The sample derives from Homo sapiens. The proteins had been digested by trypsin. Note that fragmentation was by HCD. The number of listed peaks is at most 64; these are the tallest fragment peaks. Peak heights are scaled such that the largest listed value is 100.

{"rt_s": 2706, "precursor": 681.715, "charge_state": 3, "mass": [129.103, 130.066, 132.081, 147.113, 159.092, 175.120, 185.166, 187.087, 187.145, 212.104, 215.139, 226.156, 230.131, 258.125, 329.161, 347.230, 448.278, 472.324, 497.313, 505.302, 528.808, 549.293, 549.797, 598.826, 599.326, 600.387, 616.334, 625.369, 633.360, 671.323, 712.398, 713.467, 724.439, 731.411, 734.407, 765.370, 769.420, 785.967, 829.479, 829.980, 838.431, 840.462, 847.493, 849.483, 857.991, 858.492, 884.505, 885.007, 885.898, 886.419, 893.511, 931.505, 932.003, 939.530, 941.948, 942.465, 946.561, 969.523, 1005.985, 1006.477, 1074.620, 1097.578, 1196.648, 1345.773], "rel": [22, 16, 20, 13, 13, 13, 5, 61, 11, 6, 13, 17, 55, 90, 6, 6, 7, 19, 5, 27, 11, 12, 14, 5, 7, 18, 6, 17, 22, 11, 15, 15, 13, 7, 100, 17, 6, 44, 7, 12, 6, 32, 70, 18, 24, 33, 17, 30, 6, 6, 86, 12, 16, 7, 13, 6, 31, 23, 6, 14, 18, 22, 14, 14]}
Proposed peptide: AWAGSPKGTIQVITQGTSLK 0.99
Chemical formula: C91H151N25O28
Bonds covered: 14 of 19
Source protein: D-3-phosphoglycerate dehydrogenase (PHGDH, O43175)
Organism: Homo sapiens
Order not shown by the fragments: A1-W2, P6-K7, G8-I10, S18-L19
Labelled peaks: y1-H2O+ 129.103 | y1+ 147.113 | immonium W 159.092 | internal TI-CO 187.145 | internal TI 215.139 | internal PK 226.156 | a2+ 230.131 | b2+ 258.125 | b3+ 329.161 | y3+ 347.230 | y4+ 448.278 | internal PKGTI 497.313 | y5+ 505.302 | y10-H2O++ 528.808 | b11++ 549.293 | b11++ M+1 549.797 | b12++ 598.826 | b12++ M+1 599.326 | y6-NH3+ 616.334 | internal PKGTIQ 625.369 | y6+ 633.360 | y7+ 734.407 | y15++ 785.967 | y16++ 829.479 | y16++ M+1 829.980 | b9-H2O+ 838.431 | y8+ 847.493 | y17-NH3++ 849.483 | y17++ 857.991 | y17++ M+1 858.492 | y18-H2O++ 884.505 | y18-H2O++ M+1 885.007 | y18++ 893.511 | y9+ 946.561 | b10+ 969.523 | y10+ 1074.620 | b11+ 1097.578 | b12+ 1196.648 | y13+ 1345.773